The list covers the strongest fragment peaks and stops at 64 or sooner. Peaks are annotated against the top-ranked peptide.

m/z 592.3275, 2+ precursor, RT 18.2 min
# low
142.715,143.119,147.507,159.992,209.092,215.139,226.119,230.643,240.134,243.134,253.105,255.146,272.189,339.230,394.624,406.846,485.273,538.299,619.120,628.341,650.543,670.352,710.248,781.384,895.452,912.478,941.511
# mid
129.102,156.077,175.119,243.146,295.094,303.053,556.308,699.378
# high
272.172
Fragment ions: 175.119 [y1], 215.139 [a2], 243.134 [b2], 243.146 [int. NK], 255.146 [y2-17], 272.172 [y2], 485.273 [b4], 538.299 [b5-18], 556.308 [b5], 628.341 [y5], 699.378 [y6], 895.452 [b8-17], 912.478 [b8], 941.511 [y8]
Peptide candidates:
  IENKAIQDPR (prob. 0.99)
Modified residues: none
Formula: C50H86N16O17
Explained intensity: 64%
Species: Homo sapiens
Precursor neutral mass: 1182.640 Da
Cleavage: one end was not made by the enzyme

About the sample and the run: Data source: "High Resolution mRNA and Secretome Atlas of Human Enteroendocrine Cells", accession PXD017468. Derived from Homo sapiens. Recorded for this sample: material: organoid conditioned medium; treatment: forskolin; dose: 10 µM; time: 24 h secretion after 5 days differentiation; extract: 10 kDa filtrate, endogenous peptides. The enzyme used for digestion was trypsin. Instrument used: Q Exactive HF. Fragmentation used: HCD.